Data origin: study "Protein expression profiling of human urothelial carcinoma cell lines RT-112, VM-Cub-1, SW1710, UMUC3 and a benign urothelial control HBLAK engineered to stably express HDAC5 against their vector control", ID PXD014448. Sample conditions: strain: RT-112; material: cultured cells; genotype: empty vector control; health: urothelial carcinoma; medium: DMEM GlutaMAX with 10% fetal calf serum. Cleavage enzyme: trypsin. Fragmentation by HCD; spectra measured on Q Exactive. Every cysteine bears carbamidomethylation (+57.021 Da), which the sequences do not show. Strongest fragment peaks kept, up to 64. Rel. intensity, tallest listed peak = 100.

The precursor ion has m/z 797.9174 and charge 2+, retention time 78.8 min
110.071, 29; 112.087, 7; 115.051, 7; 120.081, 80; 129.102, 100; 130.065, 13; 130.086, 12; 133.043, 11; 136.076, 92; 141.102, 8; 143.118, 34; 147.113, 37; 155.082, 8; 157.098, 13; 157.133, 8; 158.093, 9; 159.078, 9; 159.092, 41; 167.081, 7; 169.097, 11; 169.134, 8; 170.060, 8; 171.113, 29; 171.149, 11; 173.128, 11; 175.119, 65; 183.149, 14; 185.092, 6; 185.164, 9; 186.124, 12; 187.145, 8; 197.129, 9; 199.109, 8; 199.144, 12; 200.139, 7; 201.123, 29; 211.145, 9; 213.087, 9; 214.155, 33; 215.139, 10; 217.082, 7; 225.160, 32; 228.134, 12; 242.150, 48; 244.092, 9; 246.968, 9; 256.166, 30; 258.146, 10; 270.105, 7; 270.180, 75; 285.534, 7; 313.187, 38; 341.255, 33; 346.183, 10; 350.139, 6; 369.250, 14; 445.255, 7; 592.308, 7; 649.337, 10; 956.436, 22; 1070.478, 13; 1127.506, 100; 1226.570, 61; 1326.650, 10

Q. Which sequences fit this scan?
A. IGVVVGNCFGFVGNR [0.90]

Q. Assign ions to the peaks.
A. y10 (1127.506), imm F (120.081), b3 (270.180), y1 (175.119), y11 (1226.570), a2 (143.118), a4 (341.255), GVV internal (256.166), b2 (171.113), y8 (956.436), b4 (369.250), y9 (1070.478), imm C(cam) (133.043), y3 (346.183), y6 (649.337), y1-NH3 (158.093), y4 (445.255), imm R-NH3 (112.087), y5 (592.308)

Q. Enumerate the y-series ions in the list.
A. y1, y3, y4, y5, y6, y8, y9, y10 and y11.